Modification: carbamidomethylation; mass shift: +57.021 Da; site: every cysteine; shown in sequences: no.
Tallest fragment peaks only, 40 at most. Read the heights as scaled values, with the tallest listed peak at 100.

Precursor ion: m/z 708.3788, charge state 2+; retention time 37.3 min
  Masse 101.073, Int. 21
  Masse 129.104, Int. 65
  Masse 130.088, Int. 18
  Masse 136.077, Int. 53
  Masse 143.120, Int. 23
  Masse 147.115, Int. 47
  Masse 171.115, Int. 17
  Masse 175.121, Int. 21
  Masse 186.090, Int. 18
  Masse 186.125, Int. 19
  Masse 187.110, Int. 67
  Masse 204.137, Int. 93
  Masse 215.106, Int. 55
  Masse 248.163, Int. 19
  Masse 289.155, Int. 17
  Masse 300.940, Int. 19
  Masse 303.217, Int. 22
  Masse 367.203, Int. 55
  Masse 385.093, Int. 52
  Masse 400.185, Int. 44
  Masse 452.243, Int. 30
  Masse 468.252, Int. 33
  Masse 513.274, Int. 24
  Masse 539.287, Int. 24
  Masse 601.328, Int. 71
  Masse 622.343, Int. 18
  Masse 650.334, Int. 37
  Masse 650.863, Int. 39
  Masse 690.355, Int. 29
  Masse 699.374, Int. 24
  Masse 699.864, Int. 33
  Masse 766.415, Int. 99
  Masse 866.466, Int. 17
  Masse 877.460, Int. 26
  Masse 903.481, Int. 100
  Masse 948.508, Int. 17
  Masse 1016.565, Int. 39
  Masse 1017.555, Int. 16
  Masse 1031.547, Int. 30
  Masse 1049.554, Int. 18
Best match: DVGQLHGGIATYGK
Confidence: 99%
Other possibilities: none in contention
Mods: none
Elemental formula: C62H98N18O20
Theoretical neutral mass: 1414.7205 Da
Intensity explained: 86%
Cleavages seen: 10 of 13
Precursor neutral mass: 1414.743 Da
Residues whose order the peaks leave open: G3-Q4, G7-I9
Interpreted peaks: y1+ (147.115), y2+ (204.137), y3+ (367.203), y4+ (468.252), y5+ (539.287), y8+ (766.415), y9+ (903.481), y9++ (452.243), y10+ (1016.565), y12++ (601.328), y13++ (650.863), b2+ (215.106), b4+ (400.185), b5+ (513.274), b6+ (650.334), b9+ (877.460), b10+ (948.508), b11+ (1049.554), y1-H2O+ (129.104), y1-NH3+ (130.088), y2-H2O+ (186.125), b11-H2O+ (1031.547), a2+ (187.110), a6+ (622.343), prec-H2O++ (699.374), prec-NH3++ (699.864), GI-CO internal (143.120), GI internal (171.115), GQ internal (186.090), immonium Q (101.073), immonium Y (136.077)

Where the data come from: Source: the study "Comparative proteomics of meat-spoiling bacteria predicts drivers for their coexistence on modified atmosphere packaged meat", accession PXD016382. Sample conditions: material: bacterial cells; medium: meat simulation medium; time: exponential growth phase. The peptides come from proteins digested with trypsin. Fragment spectra were generated by HCD and measured on Q Exactive HF-X.